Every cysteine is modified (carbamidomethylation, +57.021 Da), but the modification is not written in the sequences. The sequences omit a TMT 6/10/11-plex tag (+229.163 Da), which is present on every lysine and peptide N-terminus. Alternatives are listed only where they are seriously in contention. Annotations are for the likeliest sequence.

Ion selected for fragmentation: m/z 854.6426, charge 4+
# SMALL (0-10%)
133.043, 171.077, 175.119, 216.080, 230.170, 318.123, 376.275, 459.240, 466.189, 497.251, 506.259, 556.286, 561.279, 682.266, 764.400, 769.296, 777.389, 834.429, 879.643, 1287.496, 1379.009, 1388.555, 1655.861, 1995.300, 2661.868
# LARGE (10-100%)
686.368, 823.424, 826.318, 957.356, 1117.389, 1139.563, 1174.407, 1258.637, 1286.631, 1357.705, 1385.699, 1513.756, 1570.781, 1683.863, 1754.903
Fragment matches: 175.119 [y1 +R] | 466.189 [y3 +MC] | 682.266 [y5 +SE] | 769.296 [y6 +S] | 826.318 [y7 +G] | 957.356 [y8 +M] | 1117.389 [y9 +C] | 1174.407 [y10 +G] | 1287.496 [y11 +L] | 459.240 [b2 +ND] | 686.368 [b4 +LN] | 823.424 [b5 +H] | 506.259 [b7++ +ST] | 1139.563 [b8 +Q] | 1286.631 [b9 +F] | 1385.699 [b10 +V] | 1513.756 [b11 +Q] | 1570.781 [b12 +G] | 1683.863 [b13 +L] | 1754.903 [b14 +A] | 318.123 [y2-NH3] | 497.251 [b7-H2O++] | 561.279 [b8-H2O++] | 1258.637 [a9] | 1357.705 [a10] | 1655.861 [a13] | 133.043 [C(cam) immonium] | 230.170 [whole tag]
Proposed peptide: NDLNHSTQFVQGLALCTLGCMGSSEMCR 0.99
Modified residues: only the fixed ones
Chemical formula: C136[13C]4H228N41[15N]O47S5
Calculated mass: 3414.5450 Da
Precursor error: -1.1 ppm
Intensity explained: 96%
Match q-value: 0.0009
Source protein: AP-1 complex subunit gamma-1 (AP1G1, O43747)
Neutral mass: 3414.541 Da

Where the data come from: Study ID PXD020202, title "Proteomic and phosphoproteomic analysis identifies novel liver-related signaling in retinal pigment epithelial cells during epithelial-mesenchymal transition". Source species: Homo sapiens. The sample: strain: hiPSC-derived retinal pigment epithelium (from IMR-90 fibroblast iPSCs); material: cells. The digesting enzyme was trypsin. Data were collected on Q Exactive. Multiply charged fragments may be listed at their singly charged m/z, since the data were charge-deconvoluted.